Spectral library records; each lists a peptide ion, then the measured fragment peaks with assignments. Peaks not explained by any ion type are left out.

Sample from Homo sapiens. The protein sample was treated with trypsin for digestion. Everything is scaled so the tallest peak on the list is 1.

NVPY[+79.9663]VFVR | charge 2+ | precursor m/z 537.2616
214.117 0.05 "b2"
421.257 0.05 "y3"
430.706 0.64 "y6++"
490.174 0.03 "internal Y[+79.9663]VF"
520.329 0.07 "y4"
763.357 0.24 "y5"
843.390 0.05 "y6-NH3"
860.406 1.00 "y6"
Estimated probability: 0.95

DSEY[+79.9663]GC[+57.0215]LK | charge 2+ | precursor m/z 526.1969
416.157 0.19 "y6-H2O++"
425.164 0.14 "y6++"
468.681 0.27 "y7++"
477.250 0.58 "y4"
517.186 0.16 "parent-H2O++"
720.280 1.00 "y5"
831.314 0.23 "y6-H2O"
849.321 0.53 "y6"
936.363 0.12 "y7"
Estimated probability: 0.99

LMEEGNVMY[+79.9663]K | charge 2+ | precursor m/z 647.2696
390.142 0.39 "y2"
503.227 0.17 "b4"
521.183 0.52 "y3"
582.223 0.15 "y9-NH3++"
620.249 0.24 "y4"
638.256 0.20 "parent-H2O++"
734.293 0.19 "y5"
791.321 0.90 "y6"
920.364 0.75 "y7"
1031.397 0.25 "y8-H2O"
1032.378 0.24 "y8-NH3"
1049.398 1.00 "y8"
Estimated probability: 0.99